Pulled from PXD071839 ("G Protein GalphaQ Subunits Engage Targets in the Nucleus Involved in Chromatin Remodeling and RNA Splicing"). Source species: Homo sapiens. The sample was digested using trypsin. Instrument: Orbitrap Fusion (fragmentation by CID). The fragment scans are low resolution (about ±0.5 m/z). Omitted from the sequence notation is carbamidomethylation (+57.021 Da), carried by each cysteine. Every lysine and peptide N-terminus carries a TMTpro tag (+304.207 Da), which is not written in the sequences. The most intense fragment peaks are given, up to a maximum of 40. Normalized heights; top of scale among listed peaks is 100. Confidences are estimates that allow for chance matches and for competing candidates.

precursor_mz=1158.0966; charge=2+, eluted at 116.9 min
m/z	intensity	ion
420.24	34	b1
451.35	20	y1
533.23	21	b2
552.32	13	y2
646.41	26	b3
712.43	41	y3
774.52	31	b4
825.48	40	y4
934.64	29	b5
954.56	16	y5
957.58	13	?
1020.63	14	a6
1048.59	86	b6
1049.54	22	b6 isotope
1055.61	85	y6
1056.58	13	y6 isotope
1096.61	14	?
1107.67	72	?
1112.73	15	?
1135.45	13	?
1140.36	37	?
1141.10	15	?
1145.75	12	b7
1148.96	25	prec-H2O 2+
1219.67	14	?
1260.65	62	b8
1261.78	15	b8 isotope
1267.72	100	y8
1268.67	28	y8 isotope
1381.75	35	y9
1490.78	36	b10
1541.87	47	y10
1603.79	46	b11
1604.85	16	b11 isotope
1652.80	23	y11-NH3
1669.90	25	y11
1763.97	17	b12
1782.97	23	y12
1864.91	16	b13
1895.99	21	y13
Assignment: DILQCNPDTEICTK [0.99]
Mods: only the fixed ones; Calculated monoisotopic mass: 2314.1794 Da; Explained intensity: 84%; Bond coverage: 13 of 13; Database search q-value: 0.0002; Protein's organism: Homo sapiens; Order not fixed by the main ion series: none